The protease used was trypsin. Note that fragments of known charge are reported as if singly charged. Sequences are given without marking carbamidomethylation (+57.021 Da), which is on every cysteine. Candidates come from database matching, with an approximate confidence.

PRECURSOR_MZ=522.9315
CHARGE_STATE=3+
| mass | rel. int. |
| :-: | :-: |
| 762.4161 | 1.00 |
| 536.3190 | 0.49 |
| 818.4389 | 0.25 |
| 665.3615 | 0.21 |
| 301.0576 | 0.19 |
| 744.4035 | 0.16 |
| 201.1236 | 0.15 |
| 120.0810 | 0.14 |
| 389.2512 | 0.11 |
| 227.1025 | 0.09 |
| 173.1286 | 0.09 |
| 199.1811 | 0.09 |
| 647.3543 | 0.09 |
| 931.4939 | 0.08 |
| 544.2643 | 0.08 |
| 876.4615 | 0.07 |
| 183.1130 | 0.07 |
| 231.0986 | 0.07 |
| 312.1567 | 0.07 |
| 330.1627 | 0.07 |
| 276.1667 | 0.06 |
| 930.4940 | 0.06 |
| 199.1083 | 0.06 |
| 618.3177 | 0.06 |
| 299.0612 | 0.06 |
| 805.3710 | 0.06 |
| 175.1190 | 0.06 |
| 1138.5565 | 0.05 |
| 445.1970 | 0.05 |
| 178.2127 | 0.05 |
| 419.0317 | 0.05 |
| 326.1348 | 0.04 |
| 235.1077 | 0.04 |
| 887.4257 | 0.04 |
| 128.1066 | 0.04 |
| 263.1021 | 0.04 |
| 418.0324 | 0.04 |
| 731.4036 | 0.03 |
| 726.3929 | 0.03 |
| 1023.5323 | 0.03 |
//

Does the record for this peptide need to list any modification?
Negative.

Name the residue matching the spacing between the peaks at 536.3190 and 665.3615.
Gap 129.0425: glutamate (E), residue mass 129.0426.

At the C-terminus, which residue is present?
Arginine (R)

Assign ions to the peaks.
120.0810: imm. F; 173.1286: a2; 175.1190: y1; 183.1130: b2-H2O; 199.1083: internal-PE-CO; 201.1236: b2; 227.1025: internal-PE; 231.0986: internal-TE; 235.1077: internal-DF-CO; 263.1021: internal-DF; 276.1667: y2; 312.1567: b3-H2O; 330.1627: b3; 389.2512: y3; 445.1970: internal-TEVD; 536.3190: y4; 544.2643: b5; 647.3543: y5-H2O; 665.3615: y5; 744.4035: y6-H2O; 762.4161: y6; 805.3710: b7; 876.4615: y7; 1023.5323: y8; 1138.5565: y9

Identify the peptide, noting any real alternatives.
#1 VTEVDFNPEFITR | 99%

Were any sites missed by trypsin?
Zero missed sites.